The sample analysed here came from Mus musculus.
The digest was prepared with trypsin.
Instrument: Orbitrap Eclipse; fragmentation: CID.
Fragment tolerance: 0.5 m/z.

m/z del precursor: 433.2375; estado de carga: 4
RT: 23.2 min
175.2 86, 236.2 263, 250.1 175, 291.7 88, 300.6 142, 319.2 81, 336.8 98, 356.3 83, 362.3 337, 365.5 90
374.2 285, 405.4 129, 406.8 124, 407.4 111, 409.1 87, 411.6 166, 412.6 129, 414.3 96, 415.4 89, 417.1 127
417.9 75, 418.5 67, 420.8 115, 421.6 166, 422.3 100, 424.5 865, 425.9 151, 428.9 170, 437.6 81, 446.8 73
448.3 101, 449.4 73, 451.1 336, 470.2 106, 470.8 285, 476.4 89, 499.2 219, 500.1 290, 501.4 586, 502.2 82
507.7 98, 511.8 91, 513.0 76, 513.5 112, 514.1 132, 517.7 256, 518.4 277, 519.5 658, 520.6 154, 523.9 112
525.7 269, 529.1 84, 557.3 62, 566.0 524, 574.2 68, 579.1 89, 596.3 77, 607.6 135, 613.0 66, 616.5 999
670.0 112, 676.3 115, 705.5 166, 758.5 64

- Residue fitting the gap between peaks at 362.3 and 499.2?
  The match is histidine (H): gap 136.9, residue mass 137.1.

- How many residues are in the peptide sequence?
  It has 13 residues.

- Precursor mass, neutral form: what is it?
  That works out to 1728.921 Da: (m/z − 1.00728) × 4.

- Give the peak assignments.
  175.2: y1
374.2: y3
574.2: y5
758.5: y7
501.4: y9^2
566.0: y10^2
616.5: y11^2
362.3: b1
499.2: b2
250.1: b2^2
300.6: b3^2
579.1: b8^2
519.5: b12^3
428.9: prec-H2O^4

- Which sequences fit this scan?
  (tmtpro)-GHTESRPSSLAQR
P(correct): 0.99
Lower-ranked matches: none

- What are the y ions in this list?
  y1, y3, y5, y7, y9, y10 and y11.

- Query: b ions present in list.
  b1, b2, b3, b8 and b12.

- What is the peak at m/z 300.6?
  m/z 300.6 is assigned as b3^2, that is, the first 3 residues (GHT), charge 2+.

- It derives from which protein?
  182 kDa tankyrase-1-binding protein (Tnks1bp1, P58871), residues 414 to 426.